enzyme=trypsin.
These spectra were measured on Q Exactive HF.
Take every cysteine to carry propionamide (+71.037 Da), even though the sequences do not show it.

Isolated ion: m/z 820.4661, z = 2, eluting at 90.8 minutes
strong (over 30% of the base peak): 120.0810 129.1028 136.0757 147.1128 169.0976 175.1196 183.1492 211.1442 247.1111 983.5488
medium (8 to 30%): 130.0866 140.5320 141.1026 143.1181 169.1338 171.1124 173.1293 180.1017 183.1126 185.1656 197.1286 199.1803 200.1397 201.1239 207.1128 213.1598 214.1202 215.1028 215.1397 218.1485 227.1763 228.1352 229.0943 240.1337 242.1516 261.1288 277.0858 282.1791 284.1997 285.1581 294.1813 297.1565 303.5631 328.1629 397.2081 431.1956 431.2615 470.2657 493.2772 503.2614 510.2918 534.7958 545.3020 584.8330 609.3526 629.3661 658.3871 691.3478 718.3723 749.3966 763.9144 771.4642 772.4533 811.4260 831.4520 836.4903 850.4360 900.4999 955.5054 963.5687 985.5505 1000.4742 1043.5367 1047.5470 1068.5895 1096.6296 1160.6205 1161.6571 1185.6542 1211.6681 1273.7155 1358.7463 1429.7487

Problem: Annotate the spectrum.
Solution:
y(1) +K 147.1128
y(3) +SY 397.2081
y(4) +L 510.2918
y(5) +V 609.3526
y(7) +NL 836.4903
y(8) +F 983.5488
y(9) +L 1096.6296
y(10) +D 1211.6681
y(11) +F 1358.7463
y(12) +A 1429.7487
y(13)(2+) +P 763.9144
b(2) +LP 211.1442
b(3) +A 282.1791
y(1)-H2O 129.1028
y(1)-NH3 130.0866
a(2) 183.1492
internal PAFD 431.1956
internal PAFDLF 691.3478
immonium F 120.0810
immonium Y 136.0757

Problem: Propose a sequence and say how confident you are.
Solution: LPAFDLFNLVLSYK [high]

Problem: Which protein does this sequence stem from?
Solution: Protrudin (ZFYVE27, Q5BIM5), residues 32 to 45.

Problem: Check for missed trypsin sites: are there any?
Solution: No missed cleavages.

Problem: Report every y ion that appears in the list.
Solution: y1, y3, y4, y5, y7, y8, y9, y10, y11, y12 and y13.